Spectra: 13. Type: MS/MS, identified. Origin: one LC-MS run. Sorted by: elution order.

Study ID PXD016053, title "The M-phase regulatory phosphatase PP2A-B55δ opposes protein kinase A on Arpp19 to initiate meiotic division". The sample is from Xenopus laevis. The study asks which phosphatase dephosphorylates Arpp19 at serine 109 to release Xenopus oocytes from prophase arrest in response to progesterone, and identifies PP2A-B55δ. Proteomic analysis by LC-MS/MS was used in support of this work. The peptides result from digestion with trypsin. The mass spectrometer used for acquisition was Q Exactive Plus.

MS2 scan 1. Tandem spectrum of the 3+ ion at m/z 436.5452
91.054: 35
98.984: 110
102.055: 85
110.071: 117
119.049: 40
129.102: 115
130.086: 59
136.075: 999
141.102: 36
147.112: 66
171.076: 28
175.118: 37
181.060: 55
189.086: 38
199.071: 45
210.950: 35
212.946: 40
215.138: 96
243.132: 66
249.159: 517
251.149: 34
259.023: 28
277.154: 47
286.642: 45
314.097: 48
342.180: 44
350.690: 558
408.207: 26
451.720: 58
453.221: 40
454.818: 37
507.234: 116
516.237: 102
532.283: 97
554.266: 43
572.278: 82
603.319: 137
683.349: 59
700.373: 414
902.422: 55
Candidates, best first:
* YIESDPANRDK [99%]
Modifications: none
Calculated monoisotopic mass: 1306.6153 Da
Precursor neutral mass: 1306.614 Da
Order taken from the database: Y1-I2, N8-D10
Identified fragments: 147.112 y1 +K; 532.283 y4 +NRD; 603.319 y5 +A; 700.373 y6 +P; 350.690 y6^2+; 408.207 y7^2+ +D; 451.720 y8^2+ +S; 516.237 y9^2+ +E; 277.154 b2 +YI; 129.102 y1-H2O; 130.086 y1-NH3; 683.349 y6-NH3; 342.180 y6-NH3^2+; 507.234 y9-H2O^2+; 249.159 a2; 215.138 internal-IE-CO; 243.132 internal-IE; 554.266 internal-PANRD; 102.055 immonium E; 136.075 immonium Y

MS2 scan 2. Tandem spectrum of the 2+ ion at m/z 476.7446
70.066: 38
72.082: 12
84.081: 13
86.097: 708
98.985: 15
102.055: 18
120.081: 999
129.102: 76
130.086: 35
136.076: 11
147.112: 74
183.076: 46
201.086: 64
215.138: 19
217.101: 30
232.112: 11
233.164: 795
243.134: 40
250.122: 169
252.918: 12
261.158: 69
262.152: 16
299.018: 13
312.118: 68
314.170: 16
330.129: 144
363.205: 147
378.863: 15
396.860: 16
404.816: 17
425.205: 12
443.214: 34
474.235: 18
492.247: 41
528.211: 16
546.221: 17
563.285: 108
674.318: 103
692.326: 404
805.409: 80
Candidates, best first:
* FIEAELCK [99%]
Modifications: none
Calculated monoisotopic mass: 951.4736 Da
Precursor neutral mass: 951.475 Da
Order taken from the database: none
Identified fragments: 147.112 y1 +K; 250.122 y2 +C; 363.205 y3 +L; 492.247 y4 +E; 563.285 y5 +A; 692.326 y6 +E; 805.409 y7 +I; 261.158 b2 +FI; 129.102 y1-H2O; 130.086 y1-NH3; 232.112 y2-H2O; 474.235 y4-H2O; 674.318 y6-H2O; 233.164 a2; 183.076 internal-EA-H2O; 201.086 internal-EA; 215.138 internal-IE-CO; 217.101 internal-LC; 243.134 internal-IE; 312.118 internal-EAE-H2O; 314.170 internal-IEA; 330.129 internal-EAE; 443.214 internal-IEAE; 84.081 immonium K-NH3; 86.097 immonium L/I; 102.055 immonium E; 120.081 immonium F

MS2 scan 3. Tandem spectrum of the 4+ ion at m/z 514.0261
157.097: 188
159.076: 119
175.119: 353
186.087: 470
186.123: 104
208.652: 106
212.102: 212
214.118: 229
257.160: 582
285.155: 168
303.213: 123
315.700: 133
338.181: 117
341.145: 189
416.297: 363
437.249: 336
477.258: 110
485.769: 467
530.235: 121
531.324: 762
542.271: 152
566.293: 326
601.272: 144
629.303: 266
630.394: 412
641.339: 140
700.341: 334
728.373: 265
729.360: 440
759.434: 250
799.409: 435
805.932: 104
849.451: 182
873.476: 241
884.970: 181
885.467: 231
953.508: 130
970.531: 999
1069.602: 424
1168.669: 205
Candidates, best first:
* AGGVASGFTHVVPNEVDIKR [99%]
Modifications: none
Calculated monoisotopic mass: 2052.0752 Da
From protein: Gelsolin (gsn.S, A0A8J0TN99)
Residues: 134-153
Precursor neutral mass: 2052.075 Da
Order taken from the database: A1-G3, G7-H10
Identified fragments: 175.119 y1 +R; 303.213 y2 +K; 416.297 y3 +I; 208.652 y3^2+; 531.324 y4 +D; 630.394 y5 +V; 315.700 y5^2+; 759.434 y6 +E; 873.476 y7 +N; 970.531 y8 +P; 485.769 y8^2+; 1069.602 y9 +V; 1168.669 y10 +V; 805.932 y14^2+; 849.451 y15^2+ +S; 884.970 y16^2+ +A; 186.087 b3 +AGG; 285.155 b4 +V; 257.160 y4-H2O^2+; 953.508 y8-NH3; 477.258 y8-NH3^2+; 338.181 b5-H2O; 629.303 b8-H2O; 157.097 internal-GV; 159.076 internal-AS; 212.102 internal-PN; 214.118 internal-GGV; 341.145 internal-PNE; 437.249 internal-THVV; 885.467 y16^2+ isotope

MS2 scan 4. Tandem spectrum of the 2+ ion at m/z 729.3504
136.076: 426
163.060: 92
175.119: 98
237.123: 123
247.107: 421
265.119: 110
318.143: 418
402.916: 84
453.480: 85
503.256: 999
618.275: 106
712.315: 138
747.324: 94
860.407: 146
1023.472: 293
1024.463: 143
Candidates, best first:
* YTAVYLEDPSGSR [99%]
Modifications: none
Calculated monoisotopic mass: 1456.6834 Da
Precursor neutral mass: 1456.686 Da
Order taken from the database: Y1-T2, A3-V4, P9-S12
Identified fragments: 175.119 y1 +R; 503.256 y5; 618.275 y6 +D; 747.324 y7 +E; 860.407 y8 +L; 1023.472 y9 +Y; 265.119 b2 +YT; 247.107 b2-H2O; 318.143 b3-H2O; 237.123 a2; 136.076 immonium Y

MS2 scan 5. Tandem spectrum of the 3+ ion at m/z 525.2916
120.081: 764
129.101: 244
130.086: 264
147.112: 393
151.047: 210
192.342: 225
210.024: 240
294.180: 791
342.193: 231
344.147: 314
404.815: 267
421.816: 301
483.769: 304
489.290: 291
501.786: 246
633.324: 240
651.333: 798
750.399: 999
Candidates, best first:
* KKNPNELVEDLFK [90%]
Modifications: none
Calculated monoisotopic mass: 1572.8512 Da
Precursor neutral mass: 1572.853 Da
Order taken from the database: N3-L7, E9-L11
Identified fragments: 147.112 y1 +K; 294.180 y2 +F; 651.333 y5 +EDL; 750.399 y6 +V; 129.101 b2^2+ +KK; 130.086 y1-NH3; 633.324 y5-H2O; 120.081 immonium F

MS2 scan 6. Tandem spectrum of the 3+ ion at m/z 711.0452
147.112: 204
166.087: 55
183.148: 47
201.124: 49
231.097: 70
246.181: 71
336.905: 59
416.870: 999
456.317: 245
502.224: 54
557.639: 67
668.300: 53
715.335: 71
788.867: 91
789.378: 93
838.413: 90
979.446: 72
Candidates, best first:
* ISNEHSPVDLEAHFVPLVK [90%]
Modifications: none
Calculated monoisotopic mass: 2130.1110 Da
Precursor neutral mass: 2130.114 Da
Order taken from the database: I1-S2, N3-S6, P7-D9, L10-H13, P16-L17
Identified fragments: 147.112 y1 +K; 246.181 y2 +V; 456.317 y4 +PL; 201.124 b2 +IS; 668.300 b6; 979.446 b9 +PVD; 715.335 b13^2+; 788.867 b14^2+ +F; 838.413 b15^2+ +V

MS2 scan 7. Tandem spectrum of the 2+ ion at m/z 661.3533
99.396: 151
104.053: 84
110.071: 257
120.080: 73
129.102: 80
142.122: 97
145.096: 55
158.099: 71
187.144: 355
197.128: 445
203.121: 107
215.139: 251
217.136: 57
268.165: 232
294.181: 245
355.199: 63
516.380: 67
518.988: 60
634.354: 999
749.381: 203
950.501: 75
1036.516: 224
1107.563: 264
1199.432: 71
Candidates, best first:
* LTASSLDPSGVFK [90%]
Modifications: none
Calculated monoisotopic mass: 1320.6925 Da
Precursor neutral mass: 1320.692 Da
Order taken from the database: L1-T2, A3-L6, P8-V11, F12-K13
Identified fragments: 294.181 y2 +FK; 634.354 y6; 749.381 y7 +D; 1107.563 y11; 215.139 b2 +LT; 129.102 y1-H2O; 197.128 b2-H2O; 268.165 b3-H2O; 355.199 b4-H2O; 187.144 a2; 120.080 immonium F

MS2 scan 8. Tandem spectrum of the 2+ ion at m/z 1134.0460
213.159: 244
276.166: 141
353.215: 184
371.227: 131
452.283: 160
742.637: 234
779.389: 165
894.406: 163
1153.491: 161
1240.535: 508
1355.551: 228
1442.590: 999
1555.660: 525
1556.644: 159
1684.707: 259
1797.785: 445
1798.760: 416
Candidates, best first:
* VLASVLEISDSGSDDSSSLETR [99%]
Modifications: none
Calculated monoisotopic mass: 2266.0812 Da
Precursor neutral mass: 2266.077 Da
Order taken from the database: V1-L2, A3-S4, G12-D14, S16-E20, T21-R22
Identified fragments: 276.166 y2 +TR; 779.389 y7; 894.406 y8 +D; 1153.491 y11 +GSD; 1240.535 y12 +S; 1355.551 y13 +D; 1442.590 y14 +S; 1555.660 y15 +I; 1684.707 y16 +E; 1797.785 y17 +L; 213.159 b2 +VL; 371.227 b4 +AS; 353.215 b4-H2O; 452.283 b5-H2O

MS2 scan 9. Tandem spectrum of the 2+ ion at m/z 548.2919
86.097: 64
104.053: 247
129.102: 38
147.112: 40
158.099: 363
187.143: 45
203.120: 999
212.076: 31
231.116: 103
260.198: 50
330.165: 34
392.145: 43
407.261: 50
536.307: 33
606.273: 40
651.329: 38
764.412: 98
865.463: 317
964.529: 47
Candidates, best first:
* MVTLDEFLK [99%]
Modifications: none
Calculated monoisotopic mass: 1094.5682 Da
Precursor neutral mass: 1094.569 Da
Order taken from the database: none
Identified fragments: 147.112 y1 +K; 260.198 y2 +L; 407.261 y3 +F; 536.307 y4 +E; 651.329 y5 +D; 764.412 y6 +L; 865.463 y7 +T; 964.529 y8 +V; 231.116 b2 +MV; 129.102 y1-H2O; 203.120 a2; 330.165 internal-TLD; 392.145 internal-DEF; 86.097 immonium L/I; 104.053 immonium M

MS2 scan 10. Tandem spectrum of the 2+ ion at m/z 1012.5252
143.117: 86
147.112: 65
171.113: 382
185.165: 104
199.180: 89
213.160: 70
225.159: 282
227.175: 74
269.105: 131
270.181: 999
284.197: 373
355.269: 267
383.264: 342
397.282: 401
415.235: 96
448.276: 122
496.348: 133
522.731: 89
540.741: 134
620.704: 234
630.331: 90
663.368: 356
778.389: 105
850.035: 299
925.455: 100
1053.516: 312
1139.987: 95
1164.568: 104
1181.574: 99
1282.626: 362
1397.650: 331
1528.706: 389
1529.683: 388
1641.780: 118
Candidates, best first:
* VAVILMDTQGAFDSQSTIK [99%]
Modifications: none
Calculated monoisotopic mass: 2023.0296 Da
Precursor neutral mass: 2023.036 Da
Order taken from the database: V1-A2, G10-A11, S14-Q15, S16-I18
Identified fragments: 147.112 y1 +K; 448.276 y4 +STI; 663.368 y6 +SQ; 778.389 y7 +D; 925.455 y8 +F; 1053.516 y10 +GA; 1181.574 y11 +Q; 1282.626 y12 +T; 1397.650 y13 +D; 1528.706 y14 +M; 1641.780 y15 +L; 171.113 b2 +VA; 270.181 b3 +V; 383.264 b4 +I; 496.348 b5 +L; 143.117 a2; 355.269 a4; 185.165 internal-VI-CO; 199.180 internal-IL-CO; 213.160 internal-VI; 227.175 internal-IL; 284.197 internal-AVI; 397.282 internal-AVIL

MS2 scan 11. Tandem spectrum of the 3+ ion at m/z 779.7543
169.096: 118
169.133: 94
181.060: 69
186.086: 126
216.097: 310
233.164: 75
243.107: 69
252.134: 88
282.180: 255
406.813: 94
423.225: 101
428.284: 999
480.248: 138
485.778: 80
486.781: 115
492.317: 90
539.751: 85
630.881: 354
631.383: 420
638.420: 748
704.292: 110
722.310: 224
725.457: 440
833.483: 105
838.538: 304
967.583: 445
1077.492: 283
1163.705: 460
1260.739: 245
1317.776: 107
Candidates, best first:
* SQGSSQFLGQGPPVELSPLPALK [90%]
Modifications: none
Calculated monoisotopic mass: 2336.2376 Da
From protein: Serine/threonine protein phosphatase 2A regulatory subunit (ppp2r5a.S, A9YWT2)
Residues: 27-49
Precursor neutral mass: 2336.241 Da
Order taken from the database: S1-Q2, G3-F7, L8-Q10, P13-V14, P18-L19, P20-K23
Identified fragments: 428.284 y4; 638.420 y6 +PL; 725.457 y7 +S; 838.538 y8 +L; 967.583 y9 +E; 1163.705 y11 +PV; 1260.739 y12 +P; 630.881 y12^2+; 1317.776 y13 +G; 216.097 b2 +SQ; 722.310 b7; 1077.492 b11; 704.292 b7-H2O; 169.096 internal-PA; 186.086 internal-QG; 243.107 internal-GQG; 252.134 internal-GPP; 282.180 internal-LPA; 423.225 internal-PPVE; 492.317 internal-PLPAL; 631.383 y12^2+ isotope

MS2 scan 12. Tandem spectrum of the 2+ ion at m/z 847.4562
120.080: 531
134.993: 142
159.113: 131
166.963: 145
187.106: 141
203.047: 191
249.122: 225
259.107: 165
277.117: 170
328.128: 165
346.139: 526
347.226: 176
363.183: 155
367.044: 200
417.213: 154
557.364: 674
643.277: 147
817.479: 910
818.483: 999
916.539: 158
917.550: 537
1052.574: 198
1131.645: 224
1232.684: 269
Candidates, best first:
* EFSVTDVVPYPISLK [90%]
Modifications: none
Calculated monoisotopic mass: 1692.8974 Da
Precursor neutral mass: 1692.898 Da
Order taken from the database: E1-F2, S3-V7, P9-Y10, P11-I12, S13-K15
Identified fragments: 347.226 y3 +SLK; 557.364 y5 +PI; 817.479 y7 +PY; 916.539 y8 +V; 277.117 b2 +EF; 259.107 b2-H2O; 346.139 b3-H2O; 249.122 a2; 159.113 internal-SV-CO; 187.106 internal-SV; 120.080 immonium F

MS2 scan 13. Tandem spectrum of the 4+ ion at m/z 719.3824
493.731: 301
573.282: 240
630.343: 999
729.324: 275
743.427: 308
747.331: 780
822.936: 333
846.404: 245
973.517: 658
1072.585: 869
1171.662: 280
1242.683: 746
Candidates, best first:
* TALM(ox)DAAGVASLLTTAEAVVTEIPKEEK [90%]
Modifications: oxidation on M4
Calculated monoisotopic mass: 2873.4944 Da
Precursor neutral mass: 2873.500 Da
Order taken from the database: T1-G8, A10-L13, T14-E17, T21-E22, P24-K28
Identified fragments: 630.343 y5; 743.427 y6 +I; 973.517 y8 +TE; 1072.585 y9 +V; 1171.662 y10 +V; 1242.683 y11 +A; 822.936 y15^2+; 747.331 b8; 846.404 b9 +V; 729.324 b8-H2O